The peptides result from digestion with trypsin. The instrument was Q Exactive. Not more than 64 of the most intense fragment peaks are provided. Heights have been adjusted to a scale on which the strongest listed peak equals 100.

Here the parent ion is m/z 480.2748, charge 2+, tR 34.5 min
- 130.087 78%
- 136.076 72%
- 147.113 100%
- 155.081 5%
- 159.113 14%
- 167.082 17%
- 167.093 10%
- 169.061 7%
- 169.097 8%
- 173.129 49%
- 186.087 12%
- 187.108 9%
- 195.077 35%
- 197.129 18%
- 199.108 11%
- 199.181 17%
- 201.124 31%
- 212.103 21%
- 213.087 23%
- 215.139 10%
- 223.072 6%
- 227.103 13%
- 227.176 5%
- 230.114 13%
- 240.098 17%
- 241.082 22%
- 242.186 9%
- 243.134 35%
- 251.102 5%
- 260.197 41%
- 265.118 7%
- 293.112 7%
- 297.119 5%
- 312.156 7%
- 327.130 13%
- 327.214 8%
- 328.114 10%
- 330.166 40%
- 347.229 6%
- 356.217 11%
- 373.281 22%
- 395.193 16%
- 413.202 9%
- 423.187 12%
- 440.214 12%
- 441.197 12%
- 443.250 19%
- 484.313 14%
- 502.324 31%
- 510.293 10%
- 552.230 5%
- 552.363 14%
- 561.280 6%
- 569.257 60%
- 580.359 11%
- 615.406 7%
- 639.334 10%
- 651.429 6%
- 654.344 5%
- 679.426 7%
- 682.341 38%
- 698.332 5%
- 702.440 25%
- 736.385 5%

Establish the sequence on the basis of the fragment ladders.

Neutral precursor mass: 958.535 Da, from m/z 480.2748 at charge 2+.

With water plus a proton (19.018) as the starting point, the y ladder from the C-terminus reads:
y1 147.113: +128.095 = K
y2 260.197: +113.084 = L/I
y3 373.281: +113.084 = L/I
y4 502.324: +129.043 = E
y5 615.406: +113.082 = L/I
y6 702.440: +87.034 = S
Between the last y ion and the whole peptide (MH+): 257.10 = a gap (could be A + W, or C(+57.02) + P, or E + Q, in either order)

Result: <257.10>SLELLK, incomplete where a mass is shown. Mass does not tell L from I, so L stands for either.

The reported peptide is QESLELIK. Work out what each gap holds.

- QE: calculated 257.101, observed 257.10
Whole peptide: calculated 958.534 Da, measured 958.535.

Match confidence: 99%
Matched peaks: y1-17 (130.087) | y1 (147.113) | SL-28 internal (173.129) | LI-28 internal (199.181) | SL internal (201.124) | LE-28 internal (215.139) | LI internal (227.176) | a2 (230.114) | b2-18 (240.098) | b2-17 (241.082) | y2-18 (242.186) | LE internal (243.134) | y2 (260.197) | ESL-18 internal (312.156) | b3-18 (327.130) | b3-17 (328.114) | ESL internal (330.166) | LEL internal (356.217) | y3 (373.281) | b4-18 (440.214) | b4-17 (441.197) | SLEL internal (443.250) | y4-18 (484.313) | y4 (502.324) | b5-18 (569.257) | y5 (615.406) | b6-18 (682.341) | y6 (702.440)